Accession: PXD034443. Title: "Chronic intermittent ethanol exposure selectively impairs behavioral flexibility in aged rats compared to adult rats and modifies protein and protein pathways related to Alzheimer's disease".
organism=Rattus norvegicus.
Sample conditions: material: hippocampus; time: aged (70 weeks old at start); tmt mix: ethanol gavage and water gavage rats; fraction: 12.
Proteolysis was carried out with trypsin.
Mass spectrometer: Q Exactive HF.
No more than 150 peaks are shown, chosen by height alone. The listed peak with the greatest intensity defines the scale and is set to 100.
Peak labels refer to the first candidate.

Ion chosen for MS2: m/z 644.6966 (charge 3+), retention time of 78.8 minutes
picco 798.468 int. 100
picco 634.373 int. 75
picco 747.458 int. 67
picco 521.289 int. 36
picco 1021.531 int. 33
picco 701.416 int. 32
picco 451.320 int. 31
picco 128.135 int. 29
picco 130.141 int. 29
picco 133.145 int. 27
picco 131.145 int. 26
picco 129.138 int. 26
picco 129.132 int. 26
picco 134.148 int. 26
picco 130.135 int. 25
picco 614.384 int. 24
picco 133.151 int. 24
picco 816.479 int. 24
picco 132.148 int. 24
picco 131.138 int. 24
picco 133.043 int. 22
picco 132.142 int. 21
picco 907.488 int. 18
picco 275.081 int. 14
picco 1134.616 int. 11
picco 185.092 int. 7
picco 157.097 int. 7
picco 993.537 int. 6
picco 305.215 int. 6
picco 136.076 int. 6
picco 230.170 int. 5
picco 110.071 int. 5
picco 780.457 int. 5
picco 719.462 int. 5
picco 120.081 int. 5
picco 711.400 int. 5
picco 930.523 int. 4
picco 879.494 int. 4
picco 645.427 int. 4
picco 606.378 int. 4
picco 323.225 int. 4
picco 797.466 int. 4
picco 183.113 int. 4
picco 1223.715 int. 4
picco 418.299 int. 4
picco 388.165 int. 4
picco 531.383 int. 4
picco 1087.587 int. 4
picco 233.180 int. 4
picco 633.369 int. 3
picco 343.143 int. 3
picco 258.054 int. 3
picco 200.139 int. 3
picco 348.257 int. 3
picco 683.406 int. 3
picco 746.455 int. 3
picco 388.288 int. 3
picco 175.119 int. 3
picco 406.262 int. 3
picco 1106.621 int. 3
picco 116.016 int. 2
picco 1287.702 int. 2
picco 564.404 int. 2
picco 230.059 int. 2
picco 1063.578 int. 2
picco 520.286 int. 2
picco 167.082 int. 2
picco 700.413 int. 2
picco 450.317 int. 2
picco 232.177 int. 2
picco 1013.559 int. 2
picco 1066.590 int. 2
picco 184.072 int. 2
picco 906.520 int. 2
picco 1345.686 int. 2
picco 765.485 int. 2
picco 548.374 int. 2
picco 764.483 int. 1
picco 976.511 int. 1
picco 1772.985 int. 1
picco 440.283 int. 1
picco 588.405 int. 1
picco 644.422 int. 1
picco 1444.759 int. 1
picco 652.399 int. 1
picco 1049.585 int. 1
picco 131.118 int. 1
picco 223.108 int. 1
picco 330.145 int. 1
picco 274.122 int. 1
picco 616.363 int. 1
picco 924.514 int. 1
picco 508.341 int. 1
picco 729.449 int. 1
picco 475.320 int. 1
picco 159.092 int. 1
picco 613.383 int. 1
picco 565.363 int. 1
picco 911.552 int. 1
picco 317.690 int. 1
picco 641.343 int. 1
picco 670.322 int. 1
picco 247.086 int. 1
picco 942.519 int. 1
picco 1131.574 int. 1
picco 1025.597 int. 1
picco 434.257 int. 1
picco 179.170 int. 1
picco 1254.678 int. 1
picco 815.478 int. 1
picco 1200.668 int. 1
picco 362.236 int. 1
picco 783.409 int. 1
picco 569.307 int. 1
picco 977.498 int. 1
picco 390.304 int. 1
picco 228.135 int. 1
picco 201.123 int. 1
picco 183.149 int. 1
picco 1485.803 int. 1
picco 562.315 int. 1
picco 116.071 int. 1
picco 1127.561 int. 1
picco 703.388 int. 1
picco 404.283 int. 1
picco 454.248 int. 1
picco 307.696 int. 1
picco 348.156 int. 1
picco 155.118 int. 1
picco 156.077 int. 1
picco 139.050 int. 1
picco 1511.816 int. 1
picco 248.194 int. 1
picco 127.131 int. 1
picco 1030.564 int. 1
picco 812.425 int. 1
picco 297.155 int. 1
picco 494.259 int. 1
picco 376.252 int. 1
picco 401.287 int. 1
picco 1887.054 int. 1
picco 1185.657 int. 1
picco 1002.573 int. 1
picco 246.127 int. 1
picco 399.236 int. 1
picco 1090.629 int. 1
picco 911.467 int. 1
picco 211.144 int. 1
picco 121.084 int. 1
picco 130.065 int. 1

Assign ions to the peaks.
y1 +K[TMTpro] 451.32; y2 +Y 614.38; y2²⁺ 307.70; y3 +S 701.42; y4 +P 798.47; y5 +L 911.55; y6 +N 1025.60; b1 +[TMTpro]-T 406.26; b2 +D 521.29; b3 +I 634.37; b4 +L 747.46; b5 +C[Carbamidomethyl] 907.49; b6 +N 1021.53; b7 +L 1134.62; y3-H2O 683.41; y4-H2O 780.46; y8-NH3²⁺ 641.34; b3-H2O 616.36; b4-H2O 729.45; a3 606.38; a4 719.46; a5 879.49; a6 993.54; a7 1106.62; internal-PS-CO 157.10; internal-PS-H2O 167.08; internal-LP-CO 183.15; internal-PS 185.09; internal-NL-CO 200.14; internal-LP 211.14; internal-NL 228.14; internal-LC[Carbamidomethyl]-CO 246.13; internal-C[Carbamidomethyl]N-CO 247.09; internal-LC[Carbamidomethyl] 274.12; internal-C[Carbamidomethyl]N 275.08; internal-PSY-H2O 330.15; internal-PSY 348.16; internal-LC[Carbamidomethyl]N 388.17; Imm-C(cam) 133.04; Imm-Y 136.08; intact tag 305.22; tag reporter 127.13; tag reporter 128.14; tag reporter 129.13; tag reporter 129.14; tag reporter 130.14; tag reporter 130.14; tag reporter 131.14; tag reporter 131.15; tag reporter 132.14; tag reporter 132.15; tag reporter 133.15; tag reporter 133.15; tag reporter 134.15

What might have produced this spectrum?
* [TMTpro]-TDILC[Carbamidomethyl]NLPSYK[TMTpro], probability 99%

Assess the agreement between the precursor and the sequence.
Theoretical m/z = 644.6967, thus error = -0.2 ppm.

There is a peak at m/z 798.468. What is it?
That's y4 at m/z 798.468, in other words the last 4 residues (PSYK), charge 1+.